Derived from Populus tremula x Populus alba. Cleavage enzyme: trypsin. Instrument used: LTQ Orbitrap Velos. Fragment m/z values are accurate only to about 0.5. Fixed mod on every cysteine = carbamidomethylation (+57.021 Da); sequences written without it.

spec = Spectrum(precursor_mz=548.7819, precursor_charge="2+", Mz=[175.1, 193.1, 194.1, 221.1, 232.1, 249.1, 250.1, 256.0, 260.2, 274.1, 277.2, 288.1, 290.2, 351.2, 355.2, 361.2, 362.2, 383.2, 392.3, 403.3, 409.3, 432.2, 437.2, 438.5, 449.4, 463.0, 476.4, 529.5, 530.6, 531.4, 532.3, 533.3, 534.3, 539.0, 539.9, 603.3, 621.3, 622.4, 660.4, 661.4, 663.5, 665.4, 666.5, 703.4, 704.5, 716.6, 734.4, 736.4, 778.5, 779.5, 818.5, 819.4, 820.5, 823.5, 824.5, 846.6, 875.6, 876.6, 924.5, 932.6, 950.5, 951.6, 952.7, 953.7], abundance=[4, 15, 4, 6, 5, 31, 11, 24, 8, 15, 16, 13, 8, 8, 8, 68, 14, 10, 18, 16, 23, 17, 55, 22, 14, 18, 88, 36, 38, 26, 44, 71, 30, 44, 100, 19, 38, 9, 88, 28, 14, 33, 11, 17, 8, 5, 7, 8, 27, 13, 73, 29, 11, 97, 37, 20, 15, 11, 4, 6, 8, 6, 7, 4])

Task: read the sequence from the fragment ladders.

The neutral mass calculated from the precursor m/z 548.7819 and charge 2+ is 1095.549 Da.

The y-ion series, read from the C-terminus, with a start of 19.018 (water plus a proton):
y2 260.2: +241.2 = a gap that may be K/Q + L/I (this step gives no order)
y3 361.2: +101.0 = T
y4 476.4: +115.2 = D
y6 660.4: +184.0 = a gap that may be A + L/I, or P + S (this step gives no order)
y7 823.5: +163.1 = Y
y8 952.7: +129.2 = E
From: last y ion; to: whole peptide (MH+); difference: 143.9 = a gap that may be G + S (this step gives no order)

b ladder (N-terminus first), start = proton (1.007):
b 274.1: +273.1 = a gap that may be C(+57.02) + L/I, or S + W (this step gives no order)
b 437.2: +163.1 = Y
b 621.3: +184.1 = a gap that may be A + L/I, or P + S (this step gives no order)
b 736.4: +115.1 = D
b 950.5: +214.1 = a gap that may be D + V, or L/I + T (this step gives no order)
From the last b ion to the whole peptide (MH+ - H2O): 128.0 = K/Q

The complement of y 260.2 lies 113.1 from b 950.5: L/I

Partial sequence: [143.9 Da]EY[184.1 Da]DTL(K/Q). Leu and Ile weigh the same, so both are written L.

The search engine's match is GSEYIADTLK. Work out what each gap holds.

Gap 143.9 -> GS (144.053)
Gap 184.1 -> IA (184.121)
Peptide mass: 1095.545 Da (calculated).

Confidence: very high, 98%
Assignments:
539.9	parent-H2O++
823.5	y7
660.4	y6
476.4	y4
361.2	y3
437.2	b4
532.3	b5-H2O
621.3	b6
824.5	y7 isotope
661.4	y6 isotope
256.0	b3-H2O
409.3	a4
603.3	b6-H2O
274.1	b3
362.2	y3 isotope
622.4	b6 isotope
950.5	b9
260.2	y2
736.4	b7
952.7	y8
951.6	b9 isotope
932.6	b9-H2O
953.7	y8 isotope